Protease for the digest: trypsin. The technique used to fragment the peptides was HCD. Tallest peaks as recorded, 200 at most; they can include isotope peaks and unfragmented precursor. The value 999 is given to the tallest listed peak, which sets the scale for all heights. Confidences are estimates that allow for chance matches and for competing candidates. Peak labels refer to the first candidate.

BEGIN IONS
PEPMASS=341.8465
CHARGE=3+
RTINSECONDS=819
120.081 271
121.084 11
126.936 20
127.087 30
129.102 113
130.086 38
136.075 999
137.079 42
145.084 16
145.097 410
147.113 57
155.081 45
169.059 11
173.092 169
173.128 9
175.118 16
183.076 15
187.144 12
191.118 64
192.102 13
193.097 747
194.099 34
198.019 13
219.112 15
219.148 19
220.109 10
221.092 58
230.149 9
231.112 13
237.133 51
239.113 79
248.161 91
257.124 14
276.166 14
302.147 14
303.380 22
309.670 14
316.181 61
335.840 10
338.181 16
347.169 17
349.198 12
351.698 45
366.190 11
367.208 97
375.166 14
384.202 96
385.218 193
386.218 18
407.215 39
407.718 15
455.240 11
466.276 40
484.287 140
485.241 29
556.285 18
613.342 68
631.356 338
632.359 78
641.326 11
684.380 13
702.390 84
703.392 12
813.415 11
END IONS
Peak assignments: 147.113 y_1 +K, 248.161 y_2 +T, 385.218 y_3 +H, 484.287 y_4 +V, 631.356 y_5 +F, 316.181 y_5^2+, 702.390 y_6 +A, 351.698 y_6^2+, 221.092 b_2 +GY, 129.102 y_1-18, 130.086 y_1-17, 230.149 y_2-18, 367.208 y_3-18, 466.276 y_4-18, 613.342 y_5-18, 684.380 y_6-18, 375.166 b_4-18, 193.097 a_2, 335.840 precursor-18^3+, 145.097 internal TA-28, 155.081 internal TA-18, 173.092 internal TA, 191.118 internal AF-28, 219.112 internal AF, 237.133 internal VH, 239.113 internal HT, 338.181 internal VHT, 384.202 internal FVH, 455.240 internal AFVH, 120.081 imm F, 136.075 imm Y, 121.084 imm F isotope, 137.079 imm Y isotope, 194.099 a_2 isotope, 386.218 y_3 isotope, 632.359 y_5 isotope, 703.392 y_6 isotope
Possible identities:
1) GYTAFVHTK (prob. 0.99)
Mods: none; Molecular formula: C48H70N12O13; Matched intensity: 91%; Neutral mass: 1022.518 Da; Order taken from the database: G1-Y2